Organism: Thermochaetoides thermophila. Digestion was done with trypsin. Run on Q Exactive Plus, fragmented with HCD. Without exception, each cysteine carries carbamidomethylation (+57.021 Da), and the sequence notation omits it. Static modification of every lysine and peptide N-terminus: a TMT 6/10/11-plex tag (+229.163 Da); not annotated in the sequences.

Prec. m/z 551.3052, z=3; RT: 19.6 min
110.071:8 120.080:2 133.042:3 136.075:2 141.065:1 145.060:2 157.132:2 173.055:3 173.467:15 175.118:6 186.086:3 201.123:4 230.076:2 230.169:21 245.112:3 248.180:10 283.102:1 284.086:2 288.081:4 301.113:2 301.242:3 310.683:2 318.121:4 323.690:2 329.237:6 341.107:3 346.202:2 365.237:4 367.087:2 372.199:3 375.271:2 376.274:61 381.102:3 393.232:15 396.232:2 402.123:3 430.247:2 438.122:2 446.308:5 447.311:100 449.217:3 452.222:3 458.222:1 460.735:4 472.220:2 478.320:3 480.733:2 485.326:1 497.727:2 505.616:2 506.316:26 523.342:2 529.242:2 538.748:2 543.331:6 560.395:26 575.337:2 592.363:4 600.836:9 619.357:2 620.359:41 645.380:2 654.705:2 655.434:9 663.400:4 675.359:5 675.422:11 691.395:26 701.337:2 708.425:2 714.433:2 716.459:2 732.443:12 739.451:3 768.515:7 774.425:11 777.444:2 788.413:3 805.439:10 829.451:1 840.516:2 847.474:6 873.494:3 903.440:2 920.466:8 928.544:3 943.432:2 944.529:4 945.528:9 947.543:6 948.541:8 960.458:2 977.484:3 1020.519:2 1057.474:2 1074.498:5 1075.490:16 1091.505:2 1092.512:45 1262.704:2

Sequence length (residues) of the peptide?
Its length is 11 residues.

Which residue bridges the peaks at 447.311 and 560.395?
A gap of 113.084 fits leucine or isoleucine (L/I), residue mass 113.084.

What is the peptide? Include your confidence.
YLNANDGDLAK (99%)

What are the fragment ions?
imm(Y): 136.075
DG-CO internal: 145.060
DG internal: 173.055
NA internal: 186.086
ND internal: 230.076
tag ion: 230.169
DGD internal: 288.081
AND internal: 301.113
a1: 365.237
y1: 376.274
b1: 393.232
NDGD internal: 402.123
y2: 447.311
a2: 478.320
b2: 506.316
y3: 560.395
a3: 592.363
b3: 620.359
a4: 663.400
y4: 675.422
b4: 691.395
y5-H2O: 714.433
y5: 732.443
a5: 777.444
b5-NH3: 788.413
b5: 805.439
y6-H2O: 829.451
y6: 847.474
b6-NH3: 903.440
b6: 920.466
b7-NH3: 960.458
b7: 977.484
b8-H2O: 1074.498
b8-NH3: 1075.490
b8: 1092.512

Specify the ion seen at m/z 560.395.
At m/z 560.395 the ion is y3, which denotes the last 3 residues (LAK), charge 1+.

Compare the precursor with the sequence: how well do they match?
Theoretical m/z = 551.3067, thus error = -2.7 ppm.